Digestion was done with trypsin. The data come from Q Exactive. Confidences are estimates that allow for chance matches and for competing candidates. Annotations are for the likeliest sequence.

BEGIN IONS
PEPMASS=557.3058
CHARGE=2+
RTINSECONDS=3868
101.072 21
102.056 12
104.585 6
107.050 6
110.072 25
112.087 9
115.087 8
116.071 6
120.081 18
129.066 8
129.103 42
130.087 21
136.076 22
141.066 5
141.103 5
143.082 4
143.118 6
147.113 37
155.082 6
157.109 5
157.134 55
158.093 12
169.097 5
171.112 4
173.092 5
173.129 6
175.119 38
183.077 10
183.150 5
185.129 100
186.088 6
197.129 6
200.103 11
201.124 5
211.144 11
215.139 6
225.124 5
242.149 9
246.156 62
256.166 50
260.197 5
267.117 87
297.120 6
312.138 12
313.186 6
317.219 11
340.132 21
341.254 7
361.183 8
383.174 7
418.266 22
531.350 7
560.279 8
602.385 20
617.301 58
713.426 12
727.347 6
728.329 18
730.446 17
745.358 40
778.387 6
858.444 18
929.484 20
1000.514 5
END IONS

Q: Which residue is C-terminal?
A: Residue: arginine (R).

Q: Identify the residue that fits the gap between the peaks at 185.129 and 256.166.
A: The gap comes to 71.037. The residue that fits is alanine (A), residue mass 71.037.

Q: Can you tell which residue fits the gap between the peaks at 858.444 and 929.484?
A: The difference is 71.040, which corresponds to alanine (A), residue mass 71.037.

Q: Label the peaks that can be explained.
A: 175.119 is y1 +R, 246.156 is y2 +A, 361.183 is y3 +D, 560.279 is y5 +QA, 617.301 is y6 +G, 745.358 is y7 +Q, 858.444 is y8 +L, 929.484 is y9 +A, 1000.514 is y10 +A, 185.129 is b2 +LA, 256.166 is b3 +A, 157.109 is y1-H2O, 158.093 is y1-NH3, 727.347 is y7-H2O, 728.329 is y7-NH3, 157.134 is a2, 115.087 is int AA-CO, 143.082 is int AA, 186.088 is int QG, 200.103 is int QA, 242.149 is int LQ, 313.186 is int ALQ, 101.072 is imm. Q, 112.087 is imm. R-NH3

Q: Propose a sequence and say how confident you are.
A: LAALQGQADAR - very strong, 99%

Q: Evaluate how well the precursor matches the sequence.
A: Since the calculated m/z is 557.3042, the error works out to +2.9 ppm.

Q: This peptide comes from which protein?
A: N-acetyltransferase YedL (L490_0029, A0ABR4RJ53), residues 169 to 179.